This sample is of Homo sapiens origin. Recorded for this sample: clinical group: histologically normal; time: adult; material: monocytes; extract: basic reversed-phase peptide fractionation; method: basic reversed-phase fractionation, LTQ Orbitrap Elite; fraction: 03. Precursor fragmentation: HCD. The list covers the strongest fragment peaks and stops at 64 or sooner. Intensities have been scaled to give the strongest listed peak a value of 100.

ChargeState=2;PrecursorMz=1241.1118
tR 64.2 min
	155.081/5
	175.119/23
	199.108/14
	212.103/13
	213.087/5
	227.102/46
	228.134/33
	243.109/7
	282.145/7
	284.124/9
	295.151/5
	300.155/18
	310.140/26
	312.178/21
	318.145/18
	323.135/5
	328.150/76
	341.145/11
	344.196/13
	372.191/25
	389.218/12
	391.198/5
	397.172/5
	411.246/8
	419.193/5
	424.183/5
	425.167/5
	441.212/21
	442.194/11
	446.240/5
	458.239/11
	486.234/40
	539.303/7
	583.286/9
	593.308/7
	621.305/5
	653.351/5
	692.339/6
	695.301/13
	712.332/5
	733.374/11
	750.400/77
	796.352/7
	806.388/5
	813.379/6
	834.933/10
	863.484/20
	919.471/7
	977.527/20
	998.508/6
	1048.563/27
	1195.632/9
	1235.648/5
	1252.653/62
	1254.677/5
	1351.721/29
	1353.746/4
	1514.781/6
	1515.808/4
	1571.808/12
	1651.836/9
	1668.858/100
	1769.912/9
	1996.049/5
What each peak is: int PG = 155.081 | y(1) = 175.119 | int TP = 199.108 | int NP = 212.103 | int PE = 227.102 | int IN = 228.134 | int NQ = 243.109 | y(2)-NH3 = 295.151 | int PET-H2O = 310.140 | y(2) = 312.178 | int PGY = 318.145 | int NPE-H2O = 323.135 | int PET = 328.150 | int NPE = 341.145 | a(3) = 344.196 | b(3) = 372.191 | y(3) = 411.246 | int TPGY = 419.193 | int NPET = 442.194 | int FANL = 446.240 | a(4) = 458.239 | b(4) = 486.234 | y(4) = 539.303 | b(5) = 583.286 | int PGYVGF = 621.305 | y(5) = 653.351 | b(6)-NH3 = 695.301 | b(6) = 712.332 | y(6)-NH3 = 733.374 | y(6) = 750.400 | b(7)-NH3 = 796.352 | b(7) = 813.379 | y(15)++ = 834.933 | y(7) = 863.484 | y(8) = 977.527 | y(18)++ = 998.508 | y(9) = 1048.563 | y(10) = 1195.632 | y(11) = 1252.653 | y(12) = 1351.721 | y(13) = 1514.781 | y(14) = 1571.808 | y(15)-NH3 = 1651.836 | y(15) = 1668.858 | y(16) = 1769.912
First choice: [Gln->pyro-Glu]-QFINPETPGYVGFANLPNQVHR (good)
Elemental formula: C114H165N31O32
Calculated monoisotopic mass: 2480.2237 Da
Bonds covered: 19 of 21
Protein match: Septin-2 (SEPTIN2, Q15019)
Location: 8-29